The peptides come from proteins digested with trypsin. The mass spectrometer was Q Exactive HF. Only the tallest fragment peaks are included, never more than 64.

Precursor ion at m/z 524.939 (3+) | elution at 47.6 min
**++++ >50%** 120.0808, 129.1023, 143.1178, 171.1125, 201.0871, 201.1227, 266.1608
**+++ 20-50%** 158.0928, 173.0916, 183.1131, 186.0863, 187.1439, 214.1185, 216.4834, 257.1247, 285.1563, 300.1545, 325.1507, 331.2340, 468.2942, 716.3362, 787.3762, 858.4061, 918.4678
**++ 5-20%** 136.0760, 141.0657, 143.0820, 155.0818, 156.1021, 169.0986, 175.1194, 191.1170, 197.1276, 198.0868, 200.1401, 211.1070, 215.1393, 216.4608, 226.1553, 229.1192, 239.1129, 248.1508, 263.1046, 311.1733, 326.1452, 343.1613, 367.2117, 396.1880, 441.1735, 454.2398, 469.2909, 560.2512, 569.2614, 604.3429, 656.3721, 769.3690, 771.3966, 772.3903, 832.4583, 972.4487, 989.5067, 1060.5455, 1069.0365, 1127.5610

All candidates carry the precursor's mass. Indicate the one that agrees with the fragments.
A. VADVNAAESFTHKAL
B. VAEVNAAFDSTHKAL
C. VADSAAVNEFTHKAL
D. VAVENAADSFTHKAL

(B)
Counting the matched b and y ions gives 3 for A, 9 for B, 3 for C and 6 for D.

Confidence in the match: 99%
Explained peaks:
y3	331.23
y4	468.29
y6	656.37
y7	771.40
y8	918.47
y9	989.51
y10	1060.55
b2	171.11
b3	300.15
a2	143.12
internal-NAA	257.12
internal-VNA	285.16
internal-EVN-H2O	325.15
internal-STH	326.15
internal-EVN	343.16
internal-THK	367.21
internal-DSTH	441.17
internal-STHK	454.24
imm F	120.08